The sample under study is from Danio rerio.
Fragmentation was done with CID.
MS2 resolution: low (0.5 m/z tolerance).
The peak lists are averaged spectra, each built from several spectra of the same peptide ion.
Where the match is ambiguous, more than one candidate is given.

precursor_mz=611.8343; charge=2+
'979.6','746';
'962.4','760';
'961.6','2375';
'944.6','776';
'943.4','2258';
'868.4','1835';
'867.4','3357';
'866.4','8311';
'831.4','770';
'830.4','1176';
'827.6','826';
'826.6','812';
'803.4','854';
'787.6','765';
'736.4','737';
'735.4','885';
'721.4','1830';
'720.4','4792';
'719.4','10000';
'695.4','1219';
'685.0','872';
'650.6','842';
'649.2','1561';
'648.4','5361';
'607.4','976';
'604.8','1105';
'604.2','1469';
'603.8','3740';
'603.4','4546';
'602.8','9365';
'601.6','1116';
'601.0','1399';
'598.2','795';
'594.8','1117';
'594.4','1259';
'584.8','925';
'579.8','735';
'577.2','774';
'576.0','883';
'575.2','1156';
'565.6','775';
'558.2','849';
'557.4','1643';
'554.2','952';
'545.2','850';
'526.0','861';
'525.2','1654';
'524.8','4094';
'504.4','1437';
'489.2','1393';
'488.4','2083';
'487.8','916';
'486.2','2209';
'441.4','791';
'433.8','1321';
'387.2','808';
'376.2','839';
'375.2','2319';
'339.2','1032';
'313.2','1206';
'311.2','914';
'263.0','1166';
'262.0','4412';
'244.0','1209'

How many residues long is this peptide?
Length: 11 residues.

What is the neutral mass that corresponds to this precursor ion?
It comes to 1221.654 Da, via (m/z − 1.00728) × 2.

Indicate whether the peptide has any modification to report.
Yes, report carbamidomethylation on C7.

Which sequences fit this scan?
VGSLFAC[+57.0215]LISR
Assignment confidence: 99%

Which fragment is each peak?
[(719.4, "y6"), (602.8, "parent-H2O^2+"), (866.4, "y7"), (648.4, "y5"), (720.4, "y6 isotope"), (262.0, "y2"), (867.4, "y7 isotope"), (961.6, "b9"), (375.2, "y3"), (486.2, "b5-H2O"), (488.4, "y4"), (557.4, "b6-H2O"), (504.4, "b5"), (433.8, "y7^2+"), (244.0, "b3"), (830.4, "b8-H2O"), (575.2, "b6"), (339.2, "b4-H2O"), (735.4, "b7"), (376.2, "y3 isotope"), (831.4, "b8-H2O isotope"), (962.4, "b9 isotope"), (979.6, "y8")]

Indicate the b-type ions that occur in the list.
b3, b5, b6, b7 and b9.

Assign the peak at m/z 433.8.
mz=433.8; ion=y7^2+; description=the last 7 residues (FACLISR), charge 2+